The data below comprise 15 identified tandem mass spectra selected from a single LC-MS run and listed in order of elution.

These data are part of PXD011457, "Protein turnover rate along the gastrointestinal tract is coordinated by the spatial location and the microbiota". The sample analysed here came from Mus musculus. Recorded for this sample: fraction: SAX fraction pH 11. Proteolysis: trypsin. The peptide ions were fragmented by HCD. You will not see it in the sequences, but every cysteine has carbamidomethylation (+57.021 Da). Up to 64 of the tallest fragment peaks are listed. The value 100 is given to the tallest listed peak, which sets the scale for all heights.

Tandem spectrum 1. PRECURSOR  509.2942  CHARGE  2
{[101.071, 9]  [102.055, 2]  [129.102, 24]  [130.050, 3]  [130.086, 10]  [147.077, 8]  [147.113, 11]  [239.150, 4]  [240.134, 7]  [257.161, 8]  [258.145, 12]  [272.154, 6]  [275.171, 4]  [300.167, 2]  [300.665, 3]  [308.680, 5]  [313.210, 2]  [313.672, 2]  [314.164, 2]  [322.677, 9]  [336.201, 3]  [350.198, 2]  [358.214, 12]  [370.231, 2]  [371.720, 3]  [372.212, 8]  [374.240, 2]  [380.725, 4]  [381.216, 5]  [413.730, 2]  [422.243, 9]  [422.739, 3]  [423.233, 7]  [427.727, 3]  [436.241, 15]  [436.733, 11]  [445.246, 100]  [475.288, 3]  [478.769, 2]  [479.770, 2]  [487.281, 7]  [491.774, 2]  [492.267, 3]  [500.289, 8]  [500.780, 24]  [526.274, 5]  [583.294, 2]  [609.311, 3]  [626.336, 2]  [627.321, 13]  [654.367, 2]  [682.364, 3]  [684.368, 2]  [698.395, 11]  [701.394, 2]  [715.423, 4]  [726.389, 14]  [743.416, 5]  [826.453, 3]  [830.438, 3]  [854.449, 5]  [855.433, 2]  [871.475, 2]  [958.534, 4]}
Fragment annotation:
147.113  y1
275.171  y2
374.240  y3
475.288  y4
313.210  b2
272.154  b4++
322.677  b5++
743.416  b6
372.212  b6++
871.475  b7
436.241  b7++
129.102  y1-H2O
130.086  y1-NH3
257.161  y2-H2O
258.145  y2-NH3
526.274  b4-NH3
626.336  b5-H2O
627.321  b5-NH3
313.672  b5-H2O++
314.164  b5-NH3++
726.389  b6-NH3
854.449  b7-NH3
427.727  b7-NH3++
715.423  a6
500.289  precursor-H2O++
500.780  precursor-NH3++
101.071  immonium Q
102.055  immonium E
Proposed sequence: RRTETVQK [0.99]
Mass error: +1.1 ppm | Cleavages seen: 5 of 7 | Measured neutral mass: 1016.574 Da

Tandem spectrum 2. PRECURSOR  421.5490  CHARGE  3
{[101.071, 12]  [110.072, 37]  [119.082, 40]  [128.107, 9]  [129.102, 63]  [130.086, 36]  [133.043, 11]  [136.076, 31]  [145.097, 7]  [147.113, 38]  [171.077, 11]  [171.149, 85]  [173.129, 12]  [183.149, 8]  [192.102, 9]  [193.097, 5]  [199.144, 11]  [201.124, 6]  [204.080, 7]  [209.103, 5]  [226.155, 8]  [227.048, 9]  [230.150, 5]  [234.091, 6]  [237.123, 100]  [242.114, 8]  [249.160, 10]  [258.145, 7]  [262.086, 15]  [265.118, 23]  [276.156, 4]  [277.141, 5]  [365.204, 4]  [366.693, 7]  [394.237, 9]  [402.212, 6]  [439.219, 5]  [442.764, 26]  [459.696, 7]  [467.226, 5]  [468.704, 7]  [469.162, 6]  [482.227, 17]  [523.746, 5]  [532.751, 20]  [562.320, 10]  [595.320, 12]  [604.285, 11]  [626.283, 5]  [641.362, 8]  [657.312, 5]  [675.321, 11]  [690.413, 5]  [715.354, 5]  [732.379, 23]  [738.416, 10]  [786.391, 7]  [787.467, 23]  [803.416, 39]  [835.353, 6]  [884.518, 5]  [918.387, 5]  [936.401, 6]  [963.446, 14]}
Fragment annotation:
147.113  y1
276.156  y2
439.219  y3
595.320  y4
732.379  y5
366.693  y5++
803.416  y6
402.212  y6++
963.446  y7
482.227  y7++
532.751  y8++
199.144  b2
129.102  y1-H2O
130.086  y1-NH3
258.145  y2-H2O
715.354  y5-NH3
786.391  y6-NH3
523.746  y8-H2O++
171.149  a2
173.129  int VT-CO
201.124  int VT
209.103  int AH
234.091  int TC-CO
262.086  int TC
365.204  int AHR
110.072  immonium H
133.043  immonium C(cam)
136.076  immonium Y
Proposed sequence: VVTCAHRYEK [0.99]
Mass error: +1.1 ppm | Cleavages seen: 8 of 9 | Measured neutral mass: 1261.625 Da

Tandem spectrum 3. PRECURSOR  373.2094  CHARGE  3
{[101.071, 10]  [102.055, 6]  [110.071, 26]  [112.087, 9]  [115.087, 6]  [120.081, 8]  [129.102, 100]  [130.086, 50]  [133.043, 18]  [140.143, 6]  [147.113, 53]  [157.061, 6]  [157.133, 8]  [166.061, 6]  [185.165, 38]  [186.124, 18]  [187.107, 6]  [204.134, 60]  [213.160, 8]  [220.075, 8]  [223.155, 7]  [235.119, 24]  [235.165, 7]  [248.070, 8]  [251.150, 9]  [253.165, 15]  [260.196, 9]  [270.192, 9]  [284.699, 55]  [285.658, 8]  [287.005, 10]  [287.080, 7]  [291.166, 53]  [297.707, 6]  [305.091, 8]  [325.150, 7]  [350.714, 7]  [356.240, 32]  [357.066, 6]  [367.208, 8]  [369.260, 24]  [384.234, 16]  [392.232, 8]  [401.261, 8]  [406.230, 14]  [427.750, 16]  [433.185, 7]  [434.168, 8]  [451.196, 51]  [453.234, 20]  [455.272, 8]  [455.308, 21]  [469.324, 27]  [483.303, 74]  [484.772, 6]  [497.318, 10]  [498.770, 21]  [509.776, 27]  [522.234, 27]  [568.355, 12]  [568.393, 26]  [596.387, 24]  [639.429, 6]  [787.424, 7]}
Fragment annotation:
147.113  y1
204.134  y2
291.166  y3
451.196  y4
522.234  y5
453.234  y8++
509.776  y9++
213.160  b2
369.260  b3
483.303  b4
596.387  b5
129.102  y1-H2O
130.086  y1-NH3
186.124  y2-H2O
187.107  y2-NH3
433.185  y4-H2O
434.168  y4-NH3
185.165  a2
455.308  a4
568.393  a5
367.208  precursor-H2O+++
220.075  int CS-CO
248.070  int CS
270.192  int IR
287.080  int CSG-H2O
305.091  int CSG
384.234  int IRN
455.272  int RNIA
497.318  int IRNI
112.087  immonium R-NH3
133.043  immonium C(cam)
Proposed sequence: VIRNIACSGK [0.99]
Mass error: -0.9 ppm | Cleavages seen: 9 of 9 | Measured neutral mass: 1116.606 Da

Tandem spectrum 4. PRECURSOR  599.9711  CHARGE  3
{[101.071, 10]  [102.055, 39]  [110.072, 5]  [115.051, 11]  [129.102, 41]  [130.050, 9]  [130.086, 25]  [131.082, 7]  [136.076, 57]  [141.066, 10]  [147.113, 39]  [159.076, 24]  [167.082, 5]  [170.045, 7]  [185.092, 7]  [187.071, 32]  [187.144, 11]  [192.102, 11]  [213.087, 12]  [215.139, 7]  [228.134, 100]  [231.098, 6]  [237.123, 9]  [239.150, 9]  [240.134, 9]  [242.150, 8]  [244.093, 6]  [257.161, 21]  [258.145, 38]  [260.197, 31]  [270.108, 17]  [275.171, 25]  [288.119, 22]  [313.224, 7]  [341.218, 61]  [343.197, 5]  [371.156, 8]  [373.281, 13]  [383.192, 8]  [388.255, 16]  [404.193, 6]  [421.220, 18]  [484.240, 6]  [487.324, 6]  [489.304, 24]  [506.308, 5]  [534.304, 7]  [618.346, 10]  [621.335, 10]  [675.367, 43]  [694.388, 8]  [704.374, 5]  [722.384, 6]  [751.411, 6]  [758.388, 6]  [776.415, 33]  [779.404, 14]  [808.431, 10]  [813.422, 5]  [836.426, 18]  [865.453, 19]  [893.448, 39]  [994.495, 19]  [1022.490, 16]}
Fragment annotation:
147.113  y1
275.171  y2
388.255  y3
489.304  y4
618.346  y5
675.367  y6
776.415  y7
421.220  b3
534.304  b4
621.335  b5
722.384  b6
779.404  b7
836.426  b8
893.448  b9
1022.490  b10
129.102  y1-H2O
130.086  y1-NH3
257.161  y2-H2O
258.145  y2-NH3
758.388  y15-H2O++
404.193  b3-NH3
704.374  b6-H2O
237.123  a2
506.308  a4
694.388  a6
751.411  a7
808.431  a8
865.453  a9
994.495  a10
115.051  int GG
131.082  int TG-CO
141.066  int TG-H2O
159.076  int TG
187.071  int GE
187.144  int TL-CO
213.087  int ET-H2O
215.139  int TL
231.098  int ET
242.150  int LQ
244.093  int GGE
270.108  int GET-H2O
288.119  int GET
343.197  int TLQ
101.071  immonium Q
102.055  immonium E
136.076  immonium Y
Proposed sequence: YTRISTGGGETGETLQK [0.99]
Mass error: +0.6 ppm | Cleavages seen: 14 of 16 | Measured neutral mass: 1796.891 Da

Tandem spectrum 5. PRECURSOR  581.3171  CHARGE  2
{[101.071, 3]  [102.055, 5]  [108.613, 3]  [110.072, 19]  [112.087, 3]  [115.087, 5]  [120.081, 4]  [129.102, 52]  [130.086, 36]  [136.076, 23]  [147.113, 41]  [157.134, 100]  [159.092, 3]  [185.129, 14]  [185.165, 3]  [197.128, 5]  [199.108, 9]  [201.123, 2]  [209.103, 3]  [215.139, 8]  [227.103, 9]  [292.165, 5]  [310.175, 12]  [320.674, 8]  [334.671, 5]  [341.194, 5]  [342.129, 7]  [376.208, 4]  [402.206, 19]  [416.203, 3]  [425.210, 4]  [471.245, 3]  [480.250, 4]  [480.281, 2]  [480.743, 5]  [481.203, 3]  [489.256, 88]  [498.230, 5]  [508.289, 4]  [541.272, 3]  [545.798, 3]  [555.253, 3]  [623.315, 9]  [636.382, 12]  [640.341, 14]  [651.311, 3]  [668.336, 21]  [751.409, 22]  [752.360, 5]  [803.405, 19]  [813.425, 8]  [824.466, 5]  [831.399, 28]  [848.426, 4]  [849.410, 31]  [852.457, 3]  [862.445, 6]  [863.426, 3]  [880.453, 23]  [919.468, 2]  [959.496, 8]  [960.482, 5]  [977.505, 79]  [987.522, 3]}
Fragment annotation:
147.113  y1
310.175  y2
480.281  y4
636.382  y5
751.409  y6
376.208  y6++
880.453  y7
977.505  y8
489.256  y8++
545.798  y9++
185.129  b2
852.457  b8
129.102  y1-H2O
130.086  y1-NH3
292.165  y2-H2O
862.445  y7-H2O
863.426  y7-NH3
959.496  y8-H2O
960.482  y8-NH3
480.250  y8-H2O++
480.743  y8-NH3++
157.134  a2
824.466  a8
199.108  int PE-CO
227.103  int PE
342.129  int PED
498.230  int PEDR
555.253  int PEDRG
668.336  int PEDRGL
102.055  immonium E
112.087  immonium R-NH3
136.076  immonium Y
Proposed sequence: ALPEDRGLYK [0.99]
Mass error: +0.6 ppm | Cleavages seen: 8 of 9 | Measured neutral mass: 1160.620 Da

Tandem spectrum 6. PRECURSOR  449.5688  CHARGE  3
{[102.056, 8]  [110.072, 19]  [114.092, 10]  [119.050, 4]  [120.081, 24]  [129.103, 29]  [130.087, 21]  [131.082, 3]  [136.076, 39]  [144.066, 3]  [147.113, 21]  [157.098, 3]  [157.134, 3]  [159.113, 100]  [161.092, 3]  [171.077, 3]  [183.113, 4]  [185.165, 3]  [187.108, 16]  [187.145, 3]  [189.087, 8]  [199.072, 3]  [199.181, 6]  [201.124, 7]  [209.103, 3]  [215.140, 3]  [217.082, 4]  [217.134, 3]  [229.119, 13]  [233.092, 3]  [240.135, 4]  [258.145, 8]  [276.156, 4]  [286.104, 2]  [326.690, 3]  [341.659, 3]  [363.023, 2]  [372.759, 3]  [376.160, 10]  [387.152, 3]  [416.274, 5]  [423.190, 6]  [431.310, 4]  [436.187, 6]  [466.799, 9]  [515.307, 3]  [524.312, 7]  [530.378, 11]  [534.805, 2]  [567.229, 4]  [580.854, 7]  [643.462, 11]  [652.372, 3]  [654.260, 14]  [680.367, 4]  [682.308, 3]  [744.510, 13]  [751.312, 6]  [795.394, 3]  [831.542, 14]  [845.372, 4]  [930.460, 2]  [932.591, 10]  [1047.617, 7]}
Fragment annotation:
147.113  y1
276.156  y2
534.805  y9++
845.372  b7
423.190  b7++
129.103  y1-H2O
130.087  y1-NH3
258.145  y2-H2O
102.056  immonium E
110.072  immonium H
136.076  immonium Y
Proposed sequence: YDHMRAAILEK [0.90]
Mass error: +2.5 ppm | Cleavages seen: 4 of 10 | Measured neutral mass: 1345.685 Da
Probable second peptide in the scan: SVIDTSTIVRKK, 3+, precursor 449.60. Ions: b2 187.108, y3 431.310, y4 530.378, y5 643.462, y6 744.510, y7 831.542, y8 932.591, y9 1047.617

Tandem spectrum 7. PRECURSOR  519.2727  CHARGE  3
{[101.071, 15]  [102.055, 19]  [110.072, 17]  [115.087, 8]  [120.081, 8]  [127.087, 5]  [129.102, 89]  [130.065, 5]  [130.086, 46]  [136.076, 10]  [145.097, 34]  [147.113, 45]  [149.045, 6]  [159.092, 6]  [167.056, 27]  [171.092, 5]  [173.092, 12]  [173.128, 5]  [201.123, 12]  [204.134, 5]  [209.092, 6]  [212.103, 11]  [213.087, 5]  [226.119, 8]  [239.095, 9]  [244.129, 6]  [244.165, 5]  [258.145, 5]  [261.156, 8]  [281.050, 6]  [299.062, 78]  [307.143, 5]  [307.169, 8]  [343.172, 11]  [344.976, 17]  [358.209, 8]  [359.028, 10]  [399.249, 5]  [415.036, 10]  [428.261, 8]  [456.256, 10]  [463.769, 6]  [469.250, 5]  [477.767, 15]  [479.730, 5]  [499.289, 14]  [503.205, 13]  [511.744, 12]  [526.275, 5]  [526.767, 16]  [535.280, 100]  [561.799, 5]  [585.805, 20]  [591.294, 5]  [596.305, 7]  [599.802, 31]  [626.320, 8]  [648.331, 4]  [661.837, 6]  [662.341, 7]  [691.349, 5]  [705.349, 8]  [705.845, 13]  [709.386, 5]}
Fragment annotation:
147.113  y1
261.156  y2
358.209  y3
244.129  y4++
307.169  b4++
477.767  b7++
535.280  b8++
599.802  b9++
648.331  b10++
705.349  b11++
129.102  y1-H2O
130.086  y1-NH3
171.092  y3-NH3++
691.349  y11-H2O++
596.305  b4-NH3
709.386  b5-NH3
526.275  b8-H2O++
526.767  b8-NH3++
591.294  b9-NH3++
102.055  immonium E
159.092  immonium W
705.845  b11++ isotope
Proposed sequence: RNWRIVEDEPNK [0.99]
Mass error: +3.8 ppm | Cleavages seen: 6 of 11 | Measured neutral mass: 1554.796 Da

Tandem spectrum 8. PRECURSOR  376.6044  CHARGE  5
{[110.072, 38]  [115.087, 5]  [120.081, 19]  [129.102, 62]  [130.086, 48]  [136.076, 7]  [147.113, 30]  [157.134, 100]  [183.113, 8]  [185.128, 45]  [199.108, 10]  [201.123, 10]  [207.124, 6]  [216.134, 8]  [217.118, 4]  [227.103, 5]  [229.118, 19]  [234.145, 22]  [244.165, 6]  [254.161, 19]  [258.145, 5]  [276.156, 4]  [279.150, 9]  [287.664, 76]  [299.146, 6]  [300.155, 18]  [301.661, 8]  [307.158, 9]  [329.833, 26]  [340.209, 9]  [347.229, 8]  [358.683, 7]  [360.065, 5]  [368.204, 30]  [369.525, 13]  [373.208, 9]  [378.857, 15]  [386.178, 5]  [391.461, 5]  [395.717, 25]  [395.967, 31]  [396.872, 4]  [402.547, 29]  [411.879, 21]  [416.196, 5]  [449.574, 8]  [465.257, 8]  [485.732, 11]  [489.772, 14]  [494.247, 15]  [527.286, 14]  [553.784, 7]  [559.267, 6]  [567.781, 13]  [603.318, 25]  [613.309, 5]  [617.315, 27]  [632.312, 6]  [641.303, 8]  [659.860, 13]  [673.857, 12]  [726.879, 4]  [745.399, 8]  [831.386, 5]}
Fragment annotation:
147.113  y1
234.145  y2
347.229  y3
489.772  y8++
527.286  y13+++
603.318  y15+++
185.128  b2
300.155  b3
129.102  y1-H2O
130.086  y1-NH3
216.134  y2-H2O
217.118  y2-NH3
157.134  a2
368.204  int PRN
386.178  int NDR
465.257  int PRNP
110.072  immonium H
120.081  immonium F
Proposed sequence: ALDPRNPHNDRFVLSK [0.90]
Mass error: -0.2 ppm | Cleavages seen: 7 of 15 | Measured neutral mass: 1877.986 Da

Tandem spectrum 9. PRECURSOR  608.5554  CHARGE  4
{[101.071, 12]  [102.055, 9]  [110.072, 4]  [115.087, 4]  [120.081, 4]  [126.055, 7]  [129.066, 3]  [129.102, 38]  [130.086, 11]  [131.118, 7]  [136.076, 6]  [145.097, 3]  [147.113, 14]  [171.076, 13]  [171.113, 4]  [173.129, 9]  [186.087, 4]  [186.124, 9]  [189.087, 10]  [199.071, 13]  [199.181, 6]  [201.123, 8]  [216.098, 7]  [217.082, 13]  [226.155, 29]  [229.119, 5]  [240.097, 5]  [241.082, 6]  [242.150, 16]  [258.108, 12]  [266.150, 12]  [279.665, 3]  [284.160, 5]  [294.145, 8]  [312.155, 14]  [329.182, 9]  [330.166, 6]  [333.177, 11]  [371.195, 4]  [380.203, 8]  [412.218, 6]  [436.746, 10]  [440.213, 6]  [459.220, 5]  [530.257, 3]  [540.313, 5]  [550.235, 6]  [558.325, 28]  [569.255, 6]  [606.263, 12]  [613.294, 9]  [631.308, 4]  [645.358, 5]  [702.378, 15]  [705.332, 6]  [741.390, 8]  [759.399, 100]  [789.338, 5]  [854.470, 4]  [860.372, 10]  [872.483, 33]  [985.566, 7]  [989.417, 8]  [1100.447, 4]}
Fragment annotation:
147.113  y1
333.177  y3
558.325  y5
279.665  y5++
645.358  y6
702.378  y7
759.399  y8
380.203  y8++
872.483  y9
436.746  y9++
985.566  y10
217.082  b2
330.166  b3
129.102  y1-H2O
130.086  y1-NH3
540.313  y5-H2O
741.390  y8-H2O
371.195  y8-H2O++
854.470  y9-H2O
199.071  b2-H2O
312.155  b3-H2O
440.213  b4-H2O
569.255  b5-H2O
102.055  a1
189.087  a2
129.066  int AG
171.113  int IG
173.129  int SL-CO
186.087  int AN
186.124  int GK
201.123  int SL
216.098  int NT
226.155  int PK
229.119  int DL
240.097  int QE-H2O
242.150  int LQ
258.108  int QE
329.182  int SLQ
412.218  int PKGE
101.071  immonium Q
Proposed sequence: ESLQEAGKSDANTDLIGGSPKGEK [0.90]
Mass error: +2.1 ppm | Cleavages seen: 10 of 23 | Measured neutral mass: 2430.192 Da

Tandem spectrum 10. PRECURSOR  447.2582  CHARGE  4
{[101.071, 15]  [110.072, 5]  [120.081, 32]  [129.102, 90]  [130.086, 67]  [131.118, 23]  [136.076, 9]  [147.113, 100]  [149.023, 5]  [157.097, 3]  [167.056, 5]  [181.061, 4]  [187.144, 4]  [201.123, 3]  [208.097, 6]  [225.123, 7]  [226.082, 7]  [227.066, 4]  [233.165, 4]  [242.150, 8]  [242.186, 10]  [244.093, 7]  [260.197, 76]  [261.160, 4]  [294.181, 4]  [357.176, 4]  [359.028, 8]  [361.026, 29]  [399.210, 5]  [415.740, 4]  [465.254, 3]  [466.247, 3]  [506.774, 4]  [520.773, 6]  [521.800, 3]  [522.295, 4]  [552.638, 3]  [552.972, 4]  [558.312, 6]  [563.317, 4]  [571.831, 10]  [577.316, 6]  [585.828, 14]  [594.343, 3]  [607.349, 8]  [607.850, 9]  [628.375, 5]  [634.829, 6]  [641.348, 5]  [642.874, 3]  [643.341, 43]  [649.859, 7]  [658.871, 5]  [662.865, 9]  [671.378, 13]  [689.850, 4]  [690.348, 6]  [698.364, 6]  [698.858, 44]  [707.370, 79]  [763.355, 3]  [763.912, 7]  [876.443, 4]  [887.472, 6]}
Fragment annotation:
147.113  y1
260.197  y2
558.312  y14+++
242.150  b2
585.828  b10++
763.912  b13++
129.102  y1-H2O
130.086  y1-NH3
242.186  y2-H2O
642.874  y11-H2O++
225.123  b2-NH3
577.316  b10-NH3++
357.176  int LQD
399.210  int NQR
101.071  immonium Q
120.081  immonium F
Proposed sequence: LQNQRGGRIFLQDIK [0.90]
Mass error: +1.5 ppm | Cleavages seen: 5 of 14 | Measured neutral mass: 1785.004 Da

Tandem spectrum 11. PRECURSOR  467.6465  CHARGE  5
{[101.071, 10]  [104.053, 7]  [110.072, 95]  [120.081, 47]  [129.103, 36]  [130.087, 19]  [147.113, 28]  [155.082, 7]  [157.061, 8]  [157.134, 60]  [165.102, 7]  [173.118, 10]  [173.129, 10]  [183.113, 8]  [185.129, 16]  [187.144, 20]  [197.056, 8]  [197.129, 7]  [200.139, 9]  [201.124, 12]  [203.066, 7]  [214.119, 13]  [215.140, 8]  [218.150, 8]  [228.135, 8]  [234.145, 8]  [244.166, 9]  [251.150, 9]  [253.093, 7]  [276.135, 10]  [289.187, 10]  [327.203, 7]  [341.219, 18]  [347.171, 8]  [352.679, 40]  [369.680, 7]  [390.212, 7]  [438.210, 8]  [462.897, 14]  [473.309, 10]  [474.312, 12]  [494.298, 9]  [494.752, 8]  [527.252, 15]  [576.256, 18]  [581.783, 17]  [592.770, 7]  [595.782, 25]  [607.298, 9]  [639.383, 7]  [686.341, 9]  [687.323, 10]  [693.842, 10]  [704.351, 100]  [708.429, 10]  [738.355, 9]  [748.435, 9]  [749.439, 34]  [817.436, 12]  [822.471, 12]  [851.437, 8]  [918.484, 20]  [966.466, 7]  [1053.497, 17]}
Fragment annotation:
147.113  y1
607.298  y5
704.351  y6
352.679  y6++
817.436  y7
918.484  y8
390.212  y10+++
201.124  b2
851.437  b7
129.103  y1-H2O
130.087  y1-NH3
686.341  y6-H2O
687.323  y6-NH3
183.113  b2-H2O
173.129  a2
110.072  immonium H
Proposed sequence: ISDLHRESIDHLTIPSRCGK [0.90]
Mass error: +2.2 ppm | Cleavages seen: 8 of 19 | Measured neutral mass: 2333.196 Da

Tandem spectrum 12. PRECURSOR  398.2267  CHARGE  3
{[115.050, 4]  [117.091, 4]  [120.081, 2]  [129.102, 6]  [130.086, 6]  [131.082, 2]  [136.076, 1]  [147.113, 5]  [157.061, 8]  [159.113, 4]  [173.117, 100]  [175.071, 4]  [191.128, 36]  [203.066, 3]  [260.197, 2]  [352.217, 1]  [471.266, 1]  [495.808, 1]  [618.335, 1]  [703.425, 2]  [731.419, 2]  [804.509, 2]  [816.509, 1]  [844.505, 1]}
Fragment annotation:
147.113  y1
260.197  y2
804.509  y6
495.808  y8++
203.066  b2
129.102  y1-H2O
130.086  y1-NH3
175.071  a2
120.081  immonium F
Proposed sequence: SDSVQRFLLK [0.90]
Mass error: -2.4 ppm | Cleavages seen: 4 of 9 | Measured neutral mass: 1191.658 Da

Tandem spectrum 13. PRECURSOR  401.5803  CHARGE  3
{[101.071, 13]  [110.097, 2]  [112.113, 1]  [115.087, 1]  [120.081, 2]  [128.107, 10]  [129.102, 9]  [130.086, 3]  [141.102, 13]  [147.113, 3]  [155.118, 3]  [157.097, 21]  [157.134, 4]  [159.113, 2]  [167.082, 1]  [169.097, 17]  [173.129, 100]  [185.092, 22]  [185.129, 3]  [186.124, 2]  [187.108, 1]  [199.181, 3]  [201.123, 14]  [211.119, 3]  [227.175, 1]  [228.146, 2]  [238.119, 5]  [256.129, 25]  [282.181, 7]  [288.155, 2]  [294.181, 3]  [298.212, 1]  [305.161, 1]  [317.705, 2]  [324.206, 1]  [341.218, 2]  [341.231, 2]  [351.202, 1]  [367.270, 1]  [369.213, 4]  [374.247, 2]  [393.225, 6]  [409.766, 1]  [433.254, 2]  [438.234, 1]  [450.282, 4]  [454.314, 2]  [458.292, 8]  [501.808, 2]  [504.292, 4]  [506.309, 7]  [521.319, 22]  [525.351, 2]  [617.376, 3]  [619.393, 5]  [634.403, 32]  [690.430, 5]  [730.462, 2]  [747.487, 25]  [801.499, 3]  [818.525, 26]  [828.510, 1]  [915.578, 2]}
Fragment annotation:
147.113  y1
294.181  y2
450.282  y3
521.319  y4
634.403  y5
317.705  y5++
747.487  y6
374.247  y6++
818.525  y7
409.766  y7++
915.578  y8
458.292  y8++
501.808  y9++
201.123  b2
288.155  b3
129.102  y1-H2O
130.086  y1-NH3
433.254  y3-NH3
504.292  y4-NH3
617.376  y5-NH3
730.462  y6-NH3
801.499  y7-NH3
438.234  b5-H2O
173.129  a2
141.102  int PA-CO
157.097  int SP-CO
157.134  int AL-CO
159.113  int VS-CO
167.082  int SP-H2O
169.097  int PA
185.092  int SP
185.129  int AL
187.108  int VS
199.181  int LI-CO
227.175  int LI
228.146  int AR
238.119  int SPA-H2O
256.129  int SPA
282.181  int PAL
298.212  int ALI
341.231  int IAR
369.213  int SPAL
454.314  int LIAR
120.081  immonium F
Proposed sequence: TVSPALIARFK [0.99]
Mass error: +0.6 ppm | Cleavages seen: 9 of 10 | Measured neutral mass: 1201.719 Da

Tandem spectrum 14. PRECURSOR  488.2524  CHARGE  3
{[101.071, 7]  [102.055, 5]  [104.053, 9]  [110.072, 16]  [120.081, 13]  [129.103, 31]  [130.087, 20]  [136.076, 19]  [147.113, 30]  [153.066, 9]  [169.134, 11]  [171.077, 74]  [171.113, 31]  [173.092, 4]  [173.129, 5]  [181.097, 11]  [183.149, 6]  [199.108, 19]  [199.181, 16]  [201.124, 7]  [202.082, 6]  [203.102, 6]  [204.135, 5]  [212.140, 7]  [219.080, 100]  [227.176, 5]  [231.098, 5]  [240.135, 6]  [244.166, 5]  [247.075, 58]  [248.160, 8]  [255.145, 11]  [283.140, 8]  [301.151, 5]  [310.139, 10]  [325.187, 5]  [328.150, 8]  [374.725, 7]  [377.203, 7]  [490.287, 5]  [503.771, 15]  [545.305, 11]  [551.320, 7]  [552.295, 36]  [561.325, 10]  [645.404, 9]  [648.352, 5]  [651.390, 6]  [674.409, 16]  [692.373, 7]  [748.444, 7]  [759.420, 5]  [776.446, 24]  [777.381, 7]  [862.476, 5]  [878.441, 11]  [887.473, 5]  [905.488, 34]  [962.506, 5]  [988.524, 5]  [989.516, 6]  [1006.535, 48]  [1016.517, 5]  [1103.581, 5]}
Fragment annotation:
147.113  y1
248.160  y2
645.404  y5
776.446  y6
905.488  y7
1006.535  y8
503.771  y8++
1103.581  y9
552.295  y9++
247.075  b2
129.103  y1-H2O
130.087  y1-NH3
759.420  y6-NH3
887.473  y7-H2O
988.524  y8-H2O
989.516  y8-NH3
219.080  a2
171.113  int PT-CO
181.097  int PT-H2O
199.108  int PT
203.102  int TE-CO
231.098  int TE
310.139  int PTE-H2O
328.150  int PTE
101.071  immonium Q
102.055  immonium E
104.053  immonium M
Proposed sequence: DMIPTEMQRLTK [0.99]
Mass error: +2.3 ppm | Cleavages seen: 8 of 11 | Measured neutral mass: 1461.735 Da

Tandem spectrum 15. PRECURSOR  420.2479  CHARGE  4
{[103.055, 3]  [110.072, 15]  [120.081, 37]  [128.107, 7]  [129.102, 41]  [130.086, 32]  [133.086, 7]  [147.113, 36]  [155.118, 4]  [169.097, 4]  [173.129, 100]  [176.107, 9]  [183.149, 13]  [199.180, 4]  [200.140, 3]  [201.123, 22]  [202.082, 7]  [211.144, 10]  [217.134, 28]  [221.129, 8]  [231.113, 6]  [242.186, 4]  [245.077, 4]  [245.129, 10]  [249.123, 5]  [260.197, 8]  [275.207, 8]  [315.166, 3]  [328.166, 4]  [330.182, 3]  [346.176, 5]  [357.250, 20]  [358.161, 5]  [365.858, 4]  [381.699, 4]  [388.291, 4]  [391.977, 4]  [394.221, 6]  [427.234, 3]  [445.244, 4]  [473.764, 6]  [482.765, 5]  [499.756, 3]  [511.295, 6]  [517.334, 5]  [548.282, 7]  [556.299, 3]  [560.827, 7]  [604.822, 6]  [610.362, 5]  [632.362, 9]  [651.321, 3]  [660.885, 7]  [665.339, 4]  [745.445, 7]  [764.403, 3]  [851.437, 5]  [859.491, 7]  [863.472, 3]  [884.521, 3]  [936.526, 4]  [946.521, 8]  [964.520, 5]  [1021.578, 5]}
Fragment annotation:
147.113  y1
260.197  y2
357.250  y3
884.521  y7
1021.578  y8
511.295  y8++
560.827  y9++
610.362  y10++
660.885  y11++
391.977  y13++++
211.144  b2
604.822  b10++
129.102  y1-H2O
130.086  y1-NH3
242.186  y2-H2O
183.149  a2
328.166  int PFT-H2O
346.176  int PFT
445.244  int PFTV
110.072  immonium H
120.081  immonium F
Proposed sequence: LPFTVVHEREIPLK [0.99]
Mass error: +0.7 ppm | Cleavages seen: 11 of 13 | Measured neutral mass: 1676.962 Da
Probable second peptide in the scan: SLLSNLDEIKK, 3+, precursor 420.58. Ions: b2 201.123, y2 275.207, y3 388.291, y4 517.334, y5 632.362, y6 745.445, y7 859.491, y8 946.521